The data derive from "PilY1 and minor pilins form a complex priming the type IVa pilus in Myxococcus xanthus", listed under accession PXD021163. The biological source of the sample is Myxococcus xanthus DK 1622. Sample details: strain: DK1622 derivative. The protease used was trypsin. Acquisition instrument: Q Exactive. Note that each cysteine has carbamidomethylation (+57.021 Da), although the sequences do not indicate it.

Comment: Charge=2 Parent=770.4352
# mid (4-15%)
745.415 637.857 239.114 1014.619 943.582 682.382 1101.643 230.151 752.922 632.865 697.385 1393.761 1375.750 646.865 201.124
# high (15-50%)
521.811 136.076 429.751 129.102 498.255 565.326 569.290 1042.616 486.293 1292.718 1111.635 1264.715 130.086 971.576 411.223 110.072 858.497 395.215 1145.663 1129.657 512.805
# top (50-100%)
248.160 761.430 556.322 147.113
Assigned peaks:
147.113	y1
248.160	y2
411.223	y3
498.255	y4
569.290	y5
682.382	y6
1145.663	y11
239.114	b2
395.215	b3
745.415	b7
858.497	b8
429.751	b8(2+)
971.576	b9
486.293	b9(2+)
1042.616	b10
521.811	b10(2+)
1129.657	b11
565.326	b11(2+)
1292.718	b12
646.865	b12(2+)
1393.761	b13
697.385	b13(2+)
129.102	y1-18
130.086	y1-17
230.151	y2-18
512.805	b10-18(2+)
1111.635	b11-18
556.322	b11-18(2+)
637.857	b12-18(2+)
1375.750	b13-18
943.582	a9
1014.619	a10
1264.715	a12
761.430	precursor-18(2+)
110.072	Imm-H
136.076	Imm-Y
Peptide: HTRPGPVIIASYTK, probability 99%
PTMs: none
Theoretical neutral mass: 1538.8569 Da
Precursor mass error: -0.7 ppm
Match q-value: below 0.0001
Protein match: Peptidase, M16 (Pitrilysin) family (MXAN_0792, Q1DE68)
Taxon: Myxococcus xanthus
Neutral mass: 1538.856 Da
Order not shown by the fragments: H1-T2, P4-V7